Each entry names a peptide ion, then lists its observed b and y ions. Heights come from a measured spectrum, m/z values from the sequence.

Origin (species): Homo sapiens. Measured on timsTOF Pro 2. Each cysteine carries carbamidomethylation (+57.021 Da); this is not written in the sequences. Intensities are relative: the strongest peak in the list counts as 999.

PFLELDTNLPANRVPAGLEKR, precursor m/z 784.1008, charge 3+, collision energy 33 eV
pic 654.381 / 999 = y12^2
pic 1053.587 / 973 = y19^2
pic 487.255 / 719 = b4
pic 790.925 / 683 = b14^2
pic 600.339 / 622 = b5
pic 932.524 / 543 = y17^2
pic 245.128 / 517 = b2
pic 818.468 / 473 = y15^2
pic 673.399 / 438 = y6
pic 715.366 / 438 = b6
pic 358.213 / 430 = b3
pic 875.982 / 421 = y16^2
pic 997.045 / 421 = y18^2
pic 869.520 / 403 = y8
pic 303.214 / 359 = y2
pic 1127.121 / 359 = y20^2
pic 1043.541 / 350 = b9
pic 513.314 / 333 = y9^2
pic 570.336 / 333 = y10^2
pic 710.923 / 307 = y13^2
pic 767.944 / 219 = y14^2
pic 602.362 / 193 = y5
pic 770.452 / 193 = y7
pic 1024.544 / 88 = b19^2

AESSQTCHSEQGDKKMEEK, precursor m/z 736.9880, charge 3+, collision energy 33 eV
pic 288.119 / 999 = b3
pic 961.423 / 876 = y16^2
pic 1004.939 / 830 = y17^2
pic 803.353 / 815 = y13^2
pic 1308.610 / 738 = y11
pic 454.231 / 676 = y7^2
pic 723.338 / 676 = y12^2
pic 1031.926 / 553 = b18^2
pic 1069.460 / 430 = y18^2
pic 901.347 / 384 = b8
pic 276.155 / 369 = y2
pic 654.809 / 338 = y11^2
pic 988.379 / 200 = b9
pic 604.257 / 169 = b6
pic 1417.528 / 169 = b13
pic 853.877 / 154 = y14^2

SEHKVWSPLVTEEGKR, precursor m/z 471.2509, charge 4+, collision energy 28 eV
pic 618.321 / 999 = y5
pic 360.188 / 855 = y6^2
pic 360.235 / 855 = y3
pic 818.437 / 791 = y7
pic 719.368 / 751 = y6
pic 489.278 / 655 = y4
pic 582.314 / 639 = b10^2
pic 931.521 / 551 = y8
pic 466.264 / 512 = y8^2
pic 354.141 / 503 = b3
pic 476.238 / 488 = b8^2
pic 427.711 / 471 = b7^2
pic 291.156 / 431 = b5^2
pic 651.346 / 424 = y11^2
pic 558.306 / 392 = y10^2
pic 217.082 / 360 = b2
pic 767.383 / 304 = b6
pic 854.416 / 304 = b7
pic 514.790 / 288 = y9^2
pic 482.236 / 280 = b4
pic 532.780 / 216 = b9^2
pic 1028.573 / 184 = y9
pic 581.304 / 88 = b5

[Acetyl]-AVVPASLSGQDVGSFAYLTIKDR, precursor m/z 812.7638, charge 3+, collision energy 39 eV
pic 1063.050 / 999 = y20^2
pic 685.377 / 609 = y12^2
pic 767.430 / 500 = b8
pic 1126.625 / 468 = y9
pic 418.241 / 460 = y3
pic 213.123 / 453 = b2
pic 935.489 / 398 = y17^2
pic 312.192 / 367 = b3
pic 878.947 / 359 = y16^2
pic 290.146 / 343 = y2
pic 635.843 / 328 = y11^2
pic 1213.658 / 312 = y10
pic 480.282 / 281 = b5
pic 1369.747 / 273 = y12
pic 908.520 / 242 = y7
pic 531.325 / 203 = y4
pic 745.457 / 203 = y6
pic 1014.523 / 187 = y19^2
pic 979.005 / 180 = y18^2
pic 835.431 / 164 = y15^2
pic 632.373 / 86 = y5
pic 1270.679 / 86 = y11
pic 567.314 / 78 = b6
pic 1669.854 / 78 = y15